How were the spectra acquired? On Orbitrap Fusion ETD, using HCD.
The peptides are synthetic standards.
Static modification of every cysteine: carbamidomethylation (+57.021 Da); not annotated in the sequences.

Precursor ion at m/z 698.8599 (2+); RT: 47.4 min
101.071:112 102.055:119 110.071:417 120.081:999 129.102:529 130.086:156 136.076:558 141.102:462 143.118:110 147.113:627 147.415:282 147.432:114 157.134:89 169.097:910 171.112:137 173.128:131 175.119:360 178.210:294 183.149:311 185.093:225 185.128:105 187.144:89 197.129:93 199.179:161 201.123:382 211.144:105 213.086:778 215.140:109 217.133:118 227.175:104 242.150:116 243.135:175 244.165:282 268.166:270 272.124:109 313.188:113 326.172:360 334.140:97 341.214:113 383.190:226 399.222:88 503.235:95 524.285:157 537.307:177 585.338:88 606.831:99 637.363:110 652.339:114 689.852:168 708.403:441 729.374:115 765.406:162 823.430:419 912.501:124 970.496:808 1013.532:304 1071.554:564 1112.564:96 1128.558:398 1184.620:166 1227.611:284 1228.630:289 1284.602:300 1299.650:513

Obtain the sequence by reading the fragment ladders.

From precursor m/z 698.8599 and charge 2+, the neutral mass comes to 1395.705 Da.

We read the y series from the C-terminus, starting from water plus a proton (19.018):
y1 175.119: +156.101 = R
y ion 524.285: +349.166 = an unassigned stretch
y ion 637.363: +113.078 = L/I
y ion 708.403: +71.040 = A
y ion 823.430: +115.027 = D
y ion 970.496: +147.066 = F
y ion 1071.554: +101.058 = T
y ion 1184.620: +113.066 = L/I
y ion 1299.650: +115.030 = D
Between the last y ion and the whole peptide (MH+): 97.06 = P

The b-ion series, read from the N-terminus, with a start of 1.007 (one proton):
b2 213.086: +212.079 = a gap, perhaps D + P
b3 326.172: +113.086 = L/I

Putting the steps together: PDLTFDAL[349.166 Da]R. This is not a full sequence. I and L are not distinguished.

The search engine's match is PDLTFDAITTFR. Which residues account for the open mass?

Gap 349.166 -> TTF (349.164)
Its calculated mass is 1395.703 Da, and the precursor gives 1395.705.

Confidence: 99%
Ion assignments:
120.08: Imm-F
175.12: y1
185.09: a2
213.09: b2
326.17: b3
334.14: internal FDA
524.29: y4
637.36: y5
689.85: precursor-H2O++
708.40: y6
823.43: y7
970.50: y8
1071.55: y9
1184.62: y10
1299.65: y11